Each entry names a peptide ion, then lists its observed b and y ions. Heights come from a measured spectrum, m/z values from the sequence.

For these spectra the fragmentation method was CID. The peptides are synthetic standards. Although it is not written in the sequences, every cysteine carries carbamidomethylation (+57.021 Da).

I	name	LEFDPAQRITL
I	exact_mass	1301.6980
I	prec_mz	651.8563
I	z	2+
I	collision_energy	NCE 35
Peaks
233.1496 / 117 "y(2)",
243.1339 / 190 "b(2)",
346.2336 / 8 "y(3)",
390.2024 / 44 "b(3)",
399.7452 / 84 "y(7)²⁺",
457.2587 / 27 "y(8)²⁺",
479.2431 / 59 "b(8)²⁺",
502.3347 / 99 "y(4)",
505.2293 / 229 "b(4)",
530.7929 / 272 "y(9)²⁺",
535.7851 / 166 "b(9)²⁺",
586.3090 / 1000 "b(10)²⁺",
595.3142 / 102 "y(10)²⁺",
602.2820 / 32 "b(5)",
630.3933 / 320 "y(5)",
673.3192 / 18 "b(6)",
701.4304 / 19 "y(6)",
798.4832 / 393 "y(7)",
801.3777 / 80 "b(7)",
913.5101 / 135 "y(8)",
957.4789 / 34 "b(8)",
1060.5786 / 101 "y(9)",
1070.5629 / 247 "b(9)",
1171.6106 / 17 "b(10)",
1189.6212 / 7 "y(10)"

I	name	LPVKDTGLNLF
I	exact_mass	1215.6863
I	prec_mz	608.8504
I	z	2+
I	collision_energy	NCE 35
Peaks
211.1441 / 56 "b(2)",
277.1708 / 2 "b(5)²⁺",
279.1703 / 126 "y(2)",
310.2125 / 138 "b(3)",
327.6947 / 5 "b(6)²⁺",
356.2054 / 1 "b(7)²⁺",
393.2133 / 37 "y(3)",
438.3075 / 60 "b(4)",
454.2478 / 9 "y(8)²⁺",
469.7689 / 467 "b(9)²⁺",
503.7820 / 256 "y(9)²⁺",
506.2973 / 13 "y(4)",
526.3110 / 1000 "b(10)²⁺",
552.3084 / 480 "y(10)²⁺",
553.3344 / 52 "b(5)",
563.3188 / 22 "y(5)",
654.3821 / 68 "b(6)",
664.3665 / 25 "y(6)",
711.4036 / 56 "b(7)",
779.3934 / 28 "y(7)",
824.4876 / 282 "b(8)",
907.4883 / 89 "y(8)",
938.5306 / 420 "b(9)",
1006.5568 / 83 "y(9)",
1051.6146 / 85 "b(10)",
1103.6095 / 24 "y(10)"

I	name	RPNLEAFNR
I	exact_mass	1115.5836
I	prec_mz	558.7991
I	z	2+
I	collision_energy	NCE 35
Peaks
175.1190 / 159 "y(1)",
241.1477 / 2 "b(4)²⁺",
254.1373 / 212 "y(4)²⁺",
254.1611 / 212 "b(2)",
289.1619 / 32 "y(2)",
341.1876 / 30 "b(6)²⁺",
368.2041 / 41 "b(3)",
375.2007 / 3 "y(6)²⁺",
414.7218 / 14 "b(7)²⁺",
432.2221 / 1 "y(7)²⁺",
436.2303 / 92 "y(3)",
471.7432 / 25 "b(8)²⁺",
480.7485 / 331 "y(8)²⁺",
481.2881 / 331 "b(4)",
507.2674 / 990 "y(4)",
610.3307 / 893 "b(5)",
636.3100 / 167 "y(5)",
681.3679 / 520 "b(6)",
749.3940 / 215 "y(6)",
828.4363 / 464 "b(7)",
863.4370 / 296 "y(7)",
942.4792 / 589 "b(8)",
960.4897 / 1000 "y(8)"

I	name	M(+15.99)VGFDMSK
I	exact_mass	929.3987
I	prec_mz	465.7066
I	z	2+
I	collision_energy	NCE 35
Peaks
147.1128 / 14 "y(1)",
234.1448 / 35 "y(2)",
247.1111 / 206 "b(2)",
304.1326 / 37 "b(3)",
314.1440 / 24 "y(5)²⁺",
365.1853 / 117 "y(3)",
392.1889 / 2 "y(7)²⁺",
451.2010 / 19 "b(4)",
480.2122 / 63 "y(4)",
566.2279 / 47 "b(5)",
627.2807 / 70 "y(5)",
684.3021 / 1000 "y(6)",
697.2684 / 14 "b(6)",
783.3705 / 46 "y(7)",
784.3004 / 29 "b(7)"

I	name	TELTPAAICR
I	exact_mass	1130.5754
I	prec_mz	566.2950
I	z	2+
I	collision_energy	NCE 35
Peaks
175.1190 / 3 "y(1)",
231.0975 / 198 "b(2)",
295.6576 / 2 "y(5)²⁺",
335.1496 / 55 "y(2)",
344.1816 / 175 "b(3)",
344.1840 / 175 "y(6)²⁺",
394.7078 / 23 "y(7)²⁺",
445.2293 / 511 "b(4)",
448.2337 / 49 "y(3)",
451.2498 / 37 "y(8)²⁺",
515.7711 / 2 "y(9)²⁺",
519.2708 / 19 "y(4)",
542.2820 / 7 "b(5)",
590.3079 / 15 "y(5)",
613.3192 / 17 "b(6)",
684.3563 / 32 "b(7)",
687.3607 / 1000 "y(6)",
788.4083 / 237 "y(7)",
797.4404 / 27 "b(8)",
901.4924 / 318 "y(8)",
957.4710 / 15 "b(9)",
1030.5350 / 1 "y(9)"

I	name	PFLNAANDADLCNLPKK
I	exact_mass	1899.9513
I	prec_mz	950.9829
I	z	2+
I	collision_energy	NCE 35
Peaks
275.2078 / 6 "y(2)",
358.2125 / 84 "b(3)",
372.2605 / 374 "y(3)",
472.2554 / 109 "b(4)",
485.3446 / 85 "y(4)",
494.2682 / 11 "y(8)²⁺",
529.7868 / 25 "y(9)²⁺",
543.2925 / 177 "b(5)",
587.3002 / 31 "y(10)²⁺",
599.3875 / 130 "y(5)",
614.3297 / 128 "b(6)",
644.3217 / 21 "y(11)²⁺",
679.8403 / 20 "y(12)²⁺",
715.3588 / 60 "y(13)²⁺",
728.3726 / 129 "b(7)",
759.4182 / 368 "y(6)",
772.3803 / 280 "y(14)²⁺",
828.9223 / 717 "y(15)²⁺",
843.3995 / 574 "b(8)",
872.5023 / 1000 "y(7)",
877.9302 / 101 "b(16)²⁺",
902.4565 / 228 "y(16)²⁺",
914.4366 / 132 "b(9)",
987.5292 / 301 "y(8)",
1029.4636 / 609 "b(10)",
1058.5663 / 773 "y(9)",
1142.5476 / 76 "b(11)",
1173.5933 / 429 "y(10)",
1287.6361 / 644 "y(11)",
1302.5784 / 61 "b(12)",
1358.6732 / 645 "y(12)",
1416.6212 / 120 "b(13)",
1429.7104 / 345 "y(13)",
1529.7053 / 399 "b(14)",
1543.7533 / 217 "y(14)",
1626.7581 / 21 "b(15)",
1656.8374 / 63 "y(15)",
1754.8530 / 57 "b(16)",
1803.9058 / 6 "y(16)"

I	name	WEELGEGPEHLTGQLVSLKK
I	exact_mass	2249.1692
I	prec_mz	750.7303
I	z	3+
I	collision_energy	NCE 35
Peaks
275.2078 / 18 "y(2)",
316.1292 / 120 "b(2)",
344.2418 / 5 "y(6)²⁺",
388.2918 / 17 "y(3)",
408.2711 / 20 "y(7)²⁺",
445.1718 / 122 "b(3)",
475.3239 / 110 "y(4)",
487.3057 / 20 "y(9)²⁺",
543.8477 / 12 "y(10)²⁺",
558.2559 / 177 "b(4)",
574.3923 / 111 "y(5)",
582.7515 / 36 "b(10)²⁺",
612.3771 / 114 "y(11)²⁺",
615.2773 / 88 "b(5)",
676.8984 / 79 "y(12)²⁺",
687.4763 / 155 "y(6)",
689.8173 / 79 "b(12)²⁺",
718.3281 / 302 "b(13)²⁺",
725.4248 / 154 "y(13)²⁺",
744.3199 / 43 "b(6)",
782.3574 / 10 "b(14)²⁺",
801.3414 / 26 "b(7)",
815.5349 / 42 "y(7)",
818.4568 / 114 "y(15)²⁺",
838.8994 / 55 "b(15)²⁺",
846.9676 / 946 "y(16)²⁺",
872.5564 / 77 "y(8)",
888.4336 / 71 "b(16)²⁺",
898.3941 / 21 "b(8)",
903.5096 / 314 "y(17)²⁺",
968.0309 / 1000 "y(18)²⁺",
973.6041 / 109 "y(9)",
988.4916 / 158 "b(18)²⁺",
1027.4368 / 39 "b(9)",
1032.5522 / 195 "y(19)²⁺",
1052.5391 / 89 "b(19)²⁺",
1086.6881 / 21 "y(10)",
1164.4956 / 13 "b(10)",
1223.7471 / 29 "y(11)",
1277.5797 / 12 "b(11)",
1352.7897 / 4 "y(12)",
1435.6488 / 4 "b(13)",
1506.8639 / 6 "y(14)"

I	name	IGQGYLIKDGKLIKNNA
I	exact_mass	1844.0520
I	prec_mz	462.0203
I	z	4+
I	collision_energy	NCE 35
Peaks
171.1128 / 19 "b(2)",
204.0979 / 1 "y(2)",
267.5045 / 1 "y(7)³⁺",
280.1635 / 2 "y(5)²⁺",
286.5116 / 2 "y(8)³⁺",
299.1714 / 9 "b(3)",
318.1408 / 2 "y(3)",
336.7056 / 16 "y(6)²⁺",
356.1928 / 5 "b(4)",
367.5523 / 4 "y(10)³⁺",
400.7531 / 4 "y(7)²⁺",
405.2469 / 9 "y(11)³⁺",
429.2638 / 63 "y(8)²⁺",
429.5871 / 63 "b(12)³⁺",
442.9417 / 25 "y(12)³⁺",
446.2358 / 33 "y(4)",
467.2818 / 1 "b(13)³⁺",
486.7773 / 23 "y(9)²⁺",
494.7767 / 14 "b(9)²⁺",
497.2961 / 6 "y(13)³⁺",
509.9801 / 4 "b(14)³⁺",
516.3032 / 144 "y(14)³⁺",
519.2562 / 10 "b(5)",
523.2875 / 7 "b(10)²⁺",
550.8248 / 16 "y(10)²⁺",
559.3198 / 294 "y(5)",
577.9966 / 1000 "y(16)³⁺",
586.0087 / 13 "b(16)³⁺",
587.3350 / 25 "b(11)²⁺",
607.3668 / 9 "y(11)²⁺",
632.3402 / 9 "b(6)",
643.8770 / 17 "b(12)²⁺",
663.9088 / 14 "y(12)²⁺",
672.4039 / 13 "y(6)",
700.4190 / 2 "b(13)²⁺",
745.4243 / 6 "b(7)",
745.4405 / 6 "y(13)²⁺",
773.9512 / 16 "y(14)²⁺",
800.4988 / 1 "y(7)",
821.4880 / 1 "b(15)²⁺",
837.9805 / 1 "y(15)²⁺",
857.5203 / 2 "y(8)",
866.4912 / 1 "y(16)²⁺",
873.5193 / 1 "b(8)",
878.5094 / 1 "b(16)²⁺",
972.5472 / 2 "y(9)",
988.5462 / 1 "b(9)",
1045.5676 / 1 "b(10)",
1173.6626 / 1 "b(11)",
1213.7263 / 1 "y(11)"

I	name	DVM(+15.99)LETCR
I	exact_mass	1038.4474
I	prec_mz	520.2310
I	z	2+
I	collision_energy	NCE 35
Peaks
175.1190 / 26 "y(1)",
215.1026 / 90 "b(2)",
283.1236 / 1 "y(4)²⁺",
335.1496 / 130 "y(2)",
362.1380 / 515 "b(3)",
413.1833 / 1000 "y(6)²⁺",
436.1973 / 469 "y(3)",
462.7175 / 83 "y(7)²⁺",
475.2221 / 227 "b(4)",
565.2399 / 510 "y(4)",
604.2647 / 305 "b(5)",
678.3239 / 725 "y(5)",
705.3124 / 88 "b(6)",
825.3593 / 493 "y(6)",
865.3430 / 39 "b(7)"

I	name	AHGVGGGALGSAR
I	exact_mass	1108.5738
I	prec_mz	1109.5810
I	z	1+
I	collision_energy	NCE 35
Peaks
365.1932 / 33 "b(4)",
390.2096 / 57 "y(4)",
422.2146 / 46 "b(5)",
479.2361 / 59 "b(6)",
503.2936 / 88 "y(5)",
536.2576 / 124 "b(7)",
574.3307 / 76 "y(6)",
607.2947 / 399 "b(8)",
631.3522 / 115 "y(7)",
688.3737 / 158 "y(8)",
720.3787 / 715 "b(9)",
745.3951 / 206 "y(9)",
777.4002 / 352 "b(10)",
844.4636 / 103 "y(10)",
864.4323 / 406 "b(11)",
901.4850 / 537 "y(11)",
935.4694 / 1000 "b(12)",
1038.5439 / 103 "y(12)"

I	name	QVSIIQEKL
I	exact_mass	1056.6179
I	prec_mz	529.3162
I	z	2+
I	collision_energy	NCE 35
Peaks
228.1343 / 218 "b(2)",
259.1526 / 5 "y(4)²⁺",
260.1969 / 366 "y(2)",
315.1663 / 31 "b(3)",
372.2367 / 52 "y(6)²⁺",
389.2395 / 329 "y(3)",
415.7527 / 265 "y(7)²⁺",
428.2504 / 105 "b(4)",
463.7689 / 397 "b(8)²⁺",
465.2870 / 51 "y(8)²⁺",
517.2980 / 750 "y(4)",
541.3344 / 33 "b(5)",
630.3821 / 1000 "y(5)",
669.3930 / 50 "b(6)",
743.4662 / 117 "y(6)",
798.4356 / 116 "b(7)",
830.4982 / 647 "y(7)",
926.5306 / 54 "b(8)",
929.5666 / 22 "y(8)"

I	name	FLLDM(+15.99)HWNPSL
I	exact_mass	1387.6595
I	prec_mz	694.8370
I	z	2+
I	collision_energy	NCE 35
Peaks
219.1339 / 17 "y(2)",
261.1598 / 67 "b(2)",
316.1867 / 488 "y(3)",
374.2438 / 31 "b(3)",
377.1876 / 5 "y(6)²⁺",
387.1862 / 4 "b(6)²⁺",
430.2296 / 50 "y(4)",
480.2258 / 8 "b(7)²⁺",
489.2708 / 46 "b(4)",
508.2187 / 14 "y(8)²⁺",
537.2473 / 80 "b(8)²⁺",
564.7607 / 96 "y(9)²⁺",
585.7737 / 117 "b(9)²⁺",
616.3090 / 83 "y(5)",
621.3028 / 68 "y(10)²⁺",
629.2897 / 709 "b(10)²⁺",
636.3062 / 42 "b(5)",
753.3679 / 24 "y(6)",
773.3651 / 29 "b(6)",
900.4033 / 51 "y(7)",
959.4444 / 108 "b(7)",
1015.4302 / 106 "y(8)",
1073.4873 / 1000 "b(8)",
1128.5143 / 122 "y(9)",
1170.5400 / 4 "b(9)",
1257.5721 / 7 "b(10)"

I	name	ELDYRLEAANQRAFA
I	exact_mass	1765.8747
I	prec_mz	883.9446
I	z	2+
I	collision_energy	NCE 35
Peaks
308.1605 / 1 "y(3)",
358.1609 / 10 "b(3)",
460.2296 / 1 "b(7)²⁺",
464.2616 / 12 "y(4)",
489.2436 / 2 "y(9)²⁺",
521.2242 / 5 "b(4)",
531.2667 / 5 "b(9)²⁺",
588.2882 / 11 "b(10)²⁺",
592.3202 / 9 "y(5)",
623.8362 / 32 "y(11)²⁺",
652.3175 / 21 "b(11)²⁺",
677.3253 / 43 "b(5)",
705.3679 / 1000 "y(12)²⁺",
730.3680 / 50 "b(12)²⁺",
762.8813 / 48 "y(13)²⁺",
777.4002 / 79 "y(7)",
790.4094 / 25 "b(6)",
819.4233 / 181 "y(14)²⁺",
839.4208 / 160 "b(14)²⁺",
848.4373 / 301 "y(8)",
919.4520 / 51 "b(7)",
977.4799 / 31 "y(9)",
990.4891 / 10 "b(8)",
1061.5262 / 22 "b(9)",
1090.5640 / 68 "y(10)",
1175.5691 / 22 "b(10)",
1246.6650 / 1 "y(11)",
1303.6277 / 12 "b(11)",
1409.7284 / 2 "y(12)",
1459.7288 / 1 "b(12)",
1530.7660 / 1 "b(13)"

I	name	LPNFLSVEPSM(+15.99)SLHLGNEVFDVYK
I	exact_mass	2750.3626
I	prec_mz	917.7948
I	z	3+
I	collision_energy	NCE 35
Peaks
310.1761 / 27 "y(2)",
325.1870 / 18 "b(3)",
336.1736 / 2 "y(5)²⁺",
409.2445 / 47 "y(3)",
450.2291 / 11 "y(7)²⁺",
472.2554 / 111 "b(4)",
507.2505 / 19 "y(8)²⁺",
524.2715 / 49 "y(4)",
585.3395 / 139 "b(5)",
592.3033 / 38 "y(10)²⁺",
660.8328 / 45 "y(11)²⁺",
671.3399 / 50 "y(5)",
672.3715 / 54 "b(6)",
717.3748 / 36 "y(12)²⁺",
760.8908 / 57 "y(13)²⁺",
770.4083 / 62 "y(6)",
771.4399 / 156 "b(7)",
784.8925 / 145 "b(14)²⁺",
869.9453 / 73 "b(16)²⁺",
899.4509 / 1000 "y(7)",
900.4825 / 546 "b(8)",
926.9667 / 326 "b(17)²⁺",
990.9722 / 193 "y(17)²⁺",
991.4880 / 284 "b(18)²⁺",
997.5353 / 31 "b(9)",
1013.4938 / 60 "y(8)",
1041.0222 / 371 "b(19)²⁺",
1070.5153 / 234 "y(9)",
1084.0225 / 620 "y(19)²⁺",
1084.5674 / 518 "b(10)",
1114.5564 / 50 "b(20)²⁺",
1140.5645 / 234 "y(20)²⁺",
1172.0699 / 96 "b(21)²⁺",
1183.5994 / 197 "y(10)",
1214.0986 / 103 "y(21)²⁺",
1221.6041 / 80 "b(22)²⁺",
1231.6028 / 24 "b(11)",
1271.1201 / 207 "y(22)²⁺",
1319.6465 / 45 "y(23)²⁺",
1320.6583 / 89 "y(11)",
1431.7189 / 21 "b(13)",
1433.7423 / 4 "y(12)",
1520.7744 / 13 "y(13)",
1667.8098 / 2 "y(14)",
1681.8618 / 3 "b(15)",
1738.8833 / 5 "b(16)",
1754.8418 / 9 "y(15)",
1851.8945 / 16 "y(16)",
1852.9261 / 10 "b(17)",
1981.9688 / 2 "b(18)"